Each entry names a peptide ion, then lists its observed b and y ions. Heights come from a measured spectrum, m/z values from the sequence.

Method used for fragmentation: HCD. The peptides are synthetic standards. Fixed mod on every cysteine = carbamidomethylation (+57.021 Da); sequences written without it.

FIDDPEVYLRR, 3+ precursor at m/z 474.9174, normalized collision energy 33
productMz = 175.119; rel = 700; ann = y1+
productMz = 261.160; rel = 200; ann = b2+
productMz = 353.722; rel = 600; ann = y5++
productMz = 466.769; rel = 9999; ann = y7++
productMz = 524.283; rel = 1100; ann = y8++
productMz = 581.796; rel = 2800; ann = y9++
productMz = 607.367; rel = 100; ann = y4+
productMz = 638.338; rel = 900; ann = y10++

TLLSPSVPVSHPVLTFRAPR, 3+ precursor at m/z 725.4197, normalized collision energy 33
productMz = 175.119; rel = 1100; ann = y1+
productMz = 215.139; rel = 4699; ann = b2+
productMz = 328.223; rel = 1000; ann = b3+
productMz = 415.255; rel = 300; ann = b4+
productMz = 528.819; rel = 300; ann = y9++
productMz = 597.349; rel = 300; ann = y10++
productMz = 640.865; rel = 600; ann = y11++
productMz = 690.399; rel = 300; ann = y12++
productMz = 738.925; rel = 9999; ann = y13++
productMz = 788.460; rel = 900; ann = y14++
productMz = 831.976; rel = 1300; ann = y15++
productMz = 880.502; rel = 9198; ann = y16++
productMz = 924.018; rel = 5000; ann = y17++
productMz = 980.560; rel = 3000; ann = y18++
productMz = 981.562; rel = 1500; ann = b10+
productMz = 1056.631; rel = 800; ann = y9+

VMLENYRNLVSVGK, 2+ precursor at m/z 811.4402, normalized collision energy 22
productMz = 147.113; rel = 1600; ann = y1+
productMz = 204.134; rel = 9999; ann = y2+
productMz = 231.116; rel = 1800; ann = b2+
productMz = 303.203; rel = 3200; ann = y3+
productMz = 344.200; rel = 800; ann = b3+
productMz = 390.235; rel = 9198; ann = y4+
productMz = 489.303; rel = 1700; ann = y5+
productMz = 567.292; rel = 1700; ann = b9++
productMz = 575.322; rel = 1500; ann = y10++
productMz = 616.826; rel = 1800; ann = b10++
productMz = 660.342; rel = 1999; ann = b11++
productMz = 696.386; rel = 5497; ann = y12++
productMz = 738.387; rel = 1000; ann = b13++
productMz = 761.906; rel = 1200; ann = y13++
productMz = 1133.577; rel = 1500; ann = b9+
productMz = 1149.637; rel = 1000; ann = y10+
productMz = 1232.646; rel = 7402; ann = b10+
productMz = 1278.680; rel = 1300; ann = y11+
productMz = 1319.678; rel = 3701; ann = b11+
productMz = 1391.764; rel = 1600; ann = y12+
productMz = 1418.746; rel = 7099; ann = b12+
productMz = 1475.767; rel = 2300; ann = b13+

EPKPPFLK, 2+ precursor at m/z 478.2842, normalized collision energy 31
productMz = 147.113; rel = 7201; ann = y1+
productMz = 227.103; rel = 200; ann = b2+
productMz = 260.197; rel = 2400; ann = y2+
productMz = 301.189; rel = 400; ann = y5++
productMz = 365.237; rel = 700; ann = y6++
productMz = 407.265; rel = 700; ann = y3+
productMz = 413.763; rel = 1400; ann = y7++
productMz = 504.318; rel = 1999; ann = y4+
productMz = 601.371; rel = 9999; ann = y5+
productMz = 696.372; rel = 400; ann = b6+
productMz = 729.466; rel = 1000; ann = y6+
productMz = 809.456; rel = 500; ann = b7+

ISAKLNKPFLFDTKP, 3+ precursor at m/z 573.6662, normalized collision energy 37
productMz = 116.071; rel = 9999; ann = y1+
productMz = 201.123; rel = 1400; ann = b2+
productMz = 244.166; rel = 700; ann = y2+
productMz = 345.213; rel = 700; ann = y3+
productMz = 400.255; rel = 1500; ann = b4+
productMz = 500.303; rel = 300; ann = b9++
productMz = 513.340; rel = 1300; ann = b5+
productMz = 627.382; rel = 700; ann = b6+
productMz = 687.893; rel = 500; ann = b12++
productMz = 755.477; rel = 400; ann = b7+
productMz = 867.461; rel = 500; ann = y7+
productMz = 964.514; rel = 500; ann = y8+
productMz = 999.599; rel = 600; ann = b9+
productMz = 1374.778; rel = 300; ann = b12+

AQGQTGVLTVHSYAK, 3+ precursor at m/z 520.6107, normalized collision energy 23
productMz = 147.113; rel = 100; ann = y1+
productMz = 200.103; rel = 2900; ann = b2+
productMz = 257.124; rel = 300; ann = b3+
productMz = 385.183; rel = 100; ann = b4+
productMz = 403.214; rel = 300; ann = y7++
productMz = 459.756; rel = 500; ann = y8++
productMz = 468.245; rel = 200; ann = y4+
productMz = 537.801; rel = 800; ann = y10++
productMz = 588.325; rel = 1700; ann = y11++
productMz = 605.304; rel = 600; ann = y5+
productMz = 642.321; rel = 200; ann = b7+
productMz = 652.354; rel = 500; ann = y12++
productMz = 680.865; rel = 9999; ann = y13++
productMz = 704.373; rel = 300; ann = y6+
productMz = 805.420; rel = 800; ann = y7+
productMz = 918.504; rel = 700; ann = y8+
productMz = 1074.594; rel = 300; ann = y10+
productMz = 1175.642; rel = 300; ann = y11+

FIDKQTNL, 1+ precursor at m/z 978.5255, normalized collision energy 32
productMz = 261.160; rel = 3589; ann = b2+
productMz = 376.187; rel = 4743; ann = b3+
productMz = 504.282; rel = 2949; ann = b4+
productMz = 603.346; rel = 2307; ann = y5+
productMz = 632.340; rel = 9999; ann = b5+
productMz = 718.373; rel = 2051; ann = y6+
productMz = 733.388; rel = 3076; ann = b6+

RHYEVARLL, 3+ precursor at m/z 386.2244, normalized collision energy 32
productMz = 132.102; rel = 500; ann = y1+
productMz = 147.587; rel = 2600; ann = b2++
productMz = 229.119; rel = 1600; ann = b3++
productMz = 245.186; rel = 500; ann = y2+
productMz = 293.640; rel = 2199; ann = b4++
productMz = 294.167; rel = 9999; ann = b2+
productMz = 343.174; rel = 400; ann = b5++
productMz = 401.287; rel = 900; ann = y3+
productMz = 456.744; rel = 400; ann = b7++
productMz = 457.231; rel = 2500; ann = b3+
productMz = 472.324; rel = 7001; ann = y4+
productMz = 571.393; rel = 7699; ann = y5+
productMz = 586.273; rel = 2800; ann = b4+
productMz = 685.342; rel = 200; ann = b5+
productMz = 700.435; rel = 3899; ann = y6+
productMz = 863.499; rel = 800; ann = y7+

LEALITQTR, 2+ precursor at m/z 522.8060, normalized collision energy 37
productMz = 175.119; rel = 1400; ann = y1+
productMz = 243.134; rel = 8798; ann = b2+
productMz = 276.167; rel = 700; ann = y2+
productMz = 314.171; rel = 5000; ann = b3+
productMz = 404.225; rel = 900; ann = y3+
productMz = 427.255; rel = 400; ann = b4+
productMz = 505.273; rel = 6401; ann = y4+
productMz = 618.357; rel = 7201; ann = y5+
productMz = 731.441; rel = 3701; ann = y6+
productMz = 802.478; rel = 9999; ann = y7+
productMz = 931.521; rel = 1999; ann = y8+

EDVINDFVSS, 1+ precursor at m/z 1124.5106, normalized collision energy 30
productMz = 193.082; rel = 200; ann = y2+
productMz = 245.077; rel = 4399; ann = b2+
productMz = 292.150; rel = 100; ann = y3+
productMz = 344.145; rel = 9999; ann = b3+
productMz = 439.219; rel = 2400; ann = y4+
productMz = 457.229; rel = 2099; ann = b4+
productMz = 554.246; rel = 900; ann = y5+
productMz = 571.272; rel = 800; ann = b5+
productMz = 668.289; rel = 2500; ann = y6+
productMz = 686.299; rel = 2400; ann = b6+
productMz = 833.368; rel = 1300; ann = b7+
productMz = 932.436; rel = 300; ann = b8+

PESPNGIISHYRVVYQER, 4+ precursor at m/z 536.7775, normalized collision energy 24
productMz = 227.103; rel = 3332; ann = b2+
productMz = 483.925; rel = 3332; ann = y11+++
productMz = 484.253; rel = 2221; ann = b13+++
productMz = 556.796; rel = 1111; ann = y8++
productMz = 582.252; rel = 4443; ann = b6+
productMz = 610.992; rel = 3332; ann = y15+++
productMz = 625.325; rel = 3332; ann = y9++
productMz = 640.003; rel = 6664; ann = y16+++
productMz = 668.841; rel = 8886; ann = y10++
productMz = 683.017; rel = 1111; ann = y17+++
productMz = 695.336; rel = 2221; ann = b7+
productMz = 725.383; rel = 9999; ann = y11++
productMz = 725.875; rel = 7778; ann = b13++